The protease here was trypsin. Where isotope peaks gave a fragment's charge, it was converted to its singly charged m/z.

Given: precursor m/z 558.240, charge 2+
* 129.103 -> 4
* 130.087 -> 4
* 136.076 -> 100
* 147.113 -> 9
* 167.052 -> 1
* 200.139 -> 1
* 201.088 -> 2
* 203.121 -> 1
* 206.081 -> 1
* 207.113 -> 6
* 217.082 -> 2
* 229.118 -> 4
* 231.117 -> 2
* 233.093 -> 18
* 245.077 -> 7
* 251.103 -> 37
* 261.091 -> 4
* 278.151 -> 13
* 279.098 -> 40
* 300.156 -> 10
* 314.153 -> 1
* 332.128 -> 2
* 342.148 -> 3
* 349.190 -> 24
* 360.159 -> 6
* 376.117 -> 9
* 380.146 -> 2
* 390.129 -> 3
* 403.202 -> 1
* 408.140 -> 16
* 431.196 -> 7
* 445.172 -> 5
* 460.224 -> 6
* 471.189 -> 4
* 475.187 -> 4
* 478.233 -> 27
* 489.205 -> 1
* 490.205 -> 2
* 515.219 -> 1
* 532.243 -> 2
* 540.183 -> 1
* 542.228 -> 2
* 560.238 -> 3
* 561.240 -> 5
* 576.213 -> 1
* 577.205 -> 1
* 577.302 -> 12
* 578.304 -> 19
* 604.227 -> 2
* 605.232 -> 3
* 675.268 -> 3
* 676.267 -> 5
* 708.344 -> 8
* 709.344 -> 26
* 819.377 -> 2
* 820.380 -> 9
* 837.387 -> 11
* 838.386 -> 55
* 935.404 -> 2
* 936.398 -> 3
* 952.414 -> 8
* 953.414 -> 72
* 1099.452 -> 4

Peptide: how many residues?
Its length is 9 residues.

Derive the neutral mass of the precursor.
Applying (m/z − 1.00728) × 2 yields 1114.465 Da.

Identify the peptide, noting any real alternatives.
YDEMVEAMK - near certain, 99%

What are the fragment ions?
147.113 is y1, 278.151 is y2, 349.190 is y3, 478.233 is y4, 577.302 is y5, 708.344 is y6, 837.387 is y7, 952.414 is y8, 279.098 is b2, 408.140 is b3, 129.103 is y1-H2O, 130.087 is y1-NH3, 460.224 is y4-H2O, 819.377 is y7-H2O, 261.091 is b2-H2O, 390.129 is b3-H2O, 251.103 is a2, 380.146 is a3, 201.088 is EA internal, 203.121 is MV-CO internal, 217.082 is DE-CO internal, 229.118 is VE internal, 231.117 is MV internal, 245.077 is DE internal, 300.156 is VEA internal, 332.128 is EAM internal, 342.148 is EMV-H2O internal, 360.159 is EMV internal, 376.117 is DEM internal, 431.196 is MVEA internal, 475.187 is DEMV internal, 489.205 is EMVE internal, 136.076 is imm. Y

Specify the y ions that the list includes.
y1, y2, y3, y4, y5, y6, y7 and y8.

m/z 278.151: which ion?
m/z 278.151 is assigned as y2, that is, the last 2 residues (MK), charge 1+.

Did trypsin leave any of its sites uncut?
Missed sites: 0.

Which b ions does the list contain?
b2 and b3.